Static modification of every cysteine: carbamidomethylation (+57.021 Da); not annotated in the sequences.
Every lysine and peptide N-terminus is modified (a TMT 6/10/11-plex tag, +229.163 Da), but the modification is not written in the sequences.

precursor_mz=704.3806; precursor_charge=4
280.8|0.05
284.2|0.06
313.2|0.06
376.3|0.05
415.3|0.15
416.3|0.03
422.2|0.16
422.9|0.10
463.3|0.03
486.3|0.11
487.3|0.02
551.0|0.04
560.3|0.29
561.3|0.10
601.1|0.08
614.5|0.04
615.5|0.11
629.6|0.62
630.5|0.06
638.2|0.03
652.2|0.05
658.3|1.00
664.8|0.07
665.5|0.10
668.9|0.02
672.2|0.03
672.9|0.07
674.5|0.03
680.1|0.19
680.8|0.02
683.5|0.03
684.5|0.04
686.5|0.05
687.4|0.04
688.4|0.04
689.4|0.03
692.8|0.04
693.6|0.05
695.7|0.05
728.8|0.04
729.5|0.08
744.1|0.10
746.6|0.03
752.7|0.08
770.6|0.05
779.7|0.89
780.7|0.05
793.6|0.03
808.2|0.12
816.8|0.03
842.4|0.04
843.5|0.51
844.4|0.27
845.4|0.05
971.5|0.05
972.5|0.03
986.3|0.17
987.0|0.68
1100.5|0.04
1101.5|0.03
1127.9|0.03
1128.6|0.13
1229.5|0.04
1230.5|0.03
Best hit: ILEQEEEEEQAGKPGEPSK - 0.99
PTMs: only the fixed ones; Chemical formula: C113[13C]12H203N26[15N]3O43; Calculated monoisotopic mass: 2813.4903 Da; Mass error: +1.1 ppm; Share of listed intensity explained: 66%; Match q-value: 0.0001; Protein's organism: Homo sapiens; Residues the ladder does not order: I1-E5, G15-E16
Identified fragments: y1+ at 376.3, y2+ at 463.3, y3+ at 560.3, y5+ at 746.6, y6+ at 843.5, y8++ at 629.6, y9++ at 664.8, y11++ at 793.6, y14+++ at 658.3, b5+ at 842.4, b6+ at 971.5, b7+ at 1100.5, b8+ at 1229.5, b9++ at 680.1, b10++ at 744.1, b11++ at 779.7, b12++ at 808.2, b13++ at 986.3, y6++ or b5++ at 422.2, y10+++ or b6++ at 486.3, y13+++ or b8++ at 615.5, y3+ isotope at 561.3, y6+ isotope at 844.4, b6+ isotope at 972.5, b7+ isotope at 1101.5, b8+ isotope at 1230.5

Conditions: Species of origin: Homo sapiens. Recorded for this sample: run type: fraction series; strain: Jurkat; material: cells; health: T-cell acute lymphoblastic leukemia cell line; time: 4 hours; tmt channels: vehicle (DMSO) x3, ALV1 1 µM, ALV2 1 µM; fraction: 6. Proteolysis: trypsin. Instrument = Orbitrap Fusion Lumos; fragmentation = CID. The fragment scans are low resolution (about ±0.5 m/z).